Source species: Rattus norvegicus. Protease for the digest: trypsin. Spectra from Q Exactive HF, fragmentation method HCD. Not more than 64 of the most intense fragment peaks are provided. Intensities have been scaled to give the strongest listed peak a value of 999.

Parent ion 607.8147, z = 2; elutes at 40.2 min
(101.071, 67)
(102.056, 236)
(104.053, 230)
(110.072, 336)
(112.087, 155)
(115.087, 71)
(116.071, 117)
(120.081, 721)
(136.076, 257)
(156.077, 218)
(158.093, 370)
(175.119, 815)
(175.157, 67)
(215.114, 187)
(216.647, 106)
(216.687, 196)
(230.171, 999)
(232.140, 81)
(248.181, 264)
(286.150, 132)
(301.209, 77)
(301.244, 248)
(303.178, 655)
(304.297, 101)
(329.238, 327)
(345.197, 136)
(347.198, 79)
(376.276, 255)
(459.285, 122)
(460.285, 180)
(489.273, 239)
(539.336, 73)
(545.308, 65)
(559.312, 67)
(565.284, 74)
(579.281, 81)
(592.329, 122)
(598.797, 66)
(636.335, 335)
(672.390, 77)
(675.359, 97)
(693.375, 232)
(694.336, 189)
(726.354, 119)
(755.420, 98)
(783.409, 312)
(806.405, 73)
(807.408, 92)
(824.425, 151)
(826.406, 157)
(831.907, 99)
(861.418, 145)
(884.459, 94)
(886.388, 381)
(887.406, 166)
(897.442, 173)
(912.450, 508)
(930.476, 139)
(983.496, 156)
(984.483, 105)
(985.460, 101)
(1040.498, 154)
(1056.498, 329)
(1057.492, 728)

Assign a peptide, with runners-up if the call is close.
1) [TMT6plex]-VC[Carbamidomethyl]FFEAGR - confident, 99%

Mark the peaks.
{"immonium E": 102.056, "immonium R-NH3": 112.087, "immonium F": 120.081, "y1-NH3": 158.093, "y1": 175.119, "y2-NH3": 215.114, "intact tag": 230.171, "y2": 232.140, "y3-NH3": 286.150, "a1": 301.244, "y3": 303.178, "b1": 329.238, "b2": 489.273, "y5": 579.281, "prec-H2O(2+)": 598.797, "b3": 636.335, "y6": 726.354, "b4": 783.409, "a5": 884.459, "y7": 886.388, "b5": 912.450, "b6": 983.496, "b7": 1040.498}

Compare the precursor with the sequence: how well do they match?
The error is +2.6 ppm, given a calculated m/z of 607.8131.